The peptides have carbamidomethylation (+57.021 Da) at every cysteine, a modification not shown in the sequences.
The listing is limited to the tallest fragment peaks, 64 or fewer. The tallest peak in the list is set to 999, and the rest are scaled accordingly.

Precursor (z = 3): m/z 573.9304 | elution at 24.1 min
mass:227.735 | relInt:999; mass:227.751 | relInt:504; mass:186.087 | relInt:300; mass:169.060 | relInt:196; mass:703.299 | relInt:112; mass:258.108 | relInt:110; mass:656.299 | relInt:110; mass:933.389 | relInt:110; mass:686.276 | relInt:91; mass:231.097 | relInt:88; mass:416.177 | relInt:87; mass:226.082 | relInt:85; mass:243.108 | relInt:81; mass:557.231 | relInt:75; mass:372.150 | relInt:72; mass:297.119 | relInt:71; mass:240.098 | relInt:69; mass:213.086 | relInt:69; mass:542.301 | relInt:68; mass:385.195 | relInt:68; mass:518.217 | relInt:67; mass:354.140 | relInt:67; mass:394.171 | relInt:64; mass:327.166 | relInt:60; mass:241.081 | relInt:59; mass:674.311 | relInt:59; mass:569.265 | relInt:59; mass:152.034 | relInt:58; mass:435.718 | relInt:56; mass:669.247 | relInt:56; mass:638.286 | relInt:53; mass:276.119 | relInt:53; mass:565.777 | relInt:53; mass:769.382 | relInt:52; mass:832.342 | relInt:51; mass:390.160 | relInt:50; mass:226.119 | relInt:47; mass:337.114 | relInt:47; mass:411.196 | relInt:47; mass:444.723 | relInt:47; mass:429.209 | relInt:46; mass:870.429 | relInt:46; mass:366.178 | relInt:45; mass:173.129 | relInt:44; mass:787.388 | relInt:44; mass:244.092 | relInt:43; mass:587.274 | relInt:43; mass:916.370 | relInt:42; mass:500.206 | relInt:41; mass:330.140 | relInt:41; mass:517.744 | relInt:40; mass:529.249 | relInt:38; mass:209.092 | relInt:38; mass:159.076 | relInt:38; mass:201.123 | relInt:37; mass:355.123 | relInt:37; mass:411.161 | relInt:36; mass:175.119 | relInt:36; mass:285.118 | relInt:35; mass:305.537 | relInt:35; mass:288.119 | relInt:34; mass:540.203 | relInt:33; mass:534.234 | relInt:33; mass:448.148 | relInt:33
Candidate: GQGSVSASITEGQQNEQ
Confidence: 0.99
Calculated monoisotopic mass: 1718.7707 Da
Error: -0.8 ppm
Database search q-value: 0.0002
Peak identities: 276.119 is y2; 390.160 is y3; 518.217 is y4; 703.299 is y6; 832.342 is y7; 933.389 is y8; 186.087 is b2; 243.108 is b3; 330.140 is b4; 429.209 is b5; 587.274 is b7; 674.311 is b8; 787.388 is b9; 258.108 is y2-H2O; 372.150 is y3-H2O; 500.206 is y4-H2O; 686.276 is y6-NH3; 916.370 is y8-NH3; 169.060 is b2-NH3; 226.082 is b3-NH3; 411.196 is b5-H2O; 569.265 is b7-H2O; 656.299 is b8-H2O; 769.382 is b9-H2O; 870.429 is b10-H2O; 288.119 is internal TEG; 416.177 is internal TEGQ

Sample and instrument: The peptides come from proteins digested with trypsin. Method used for fragmentation: HCD.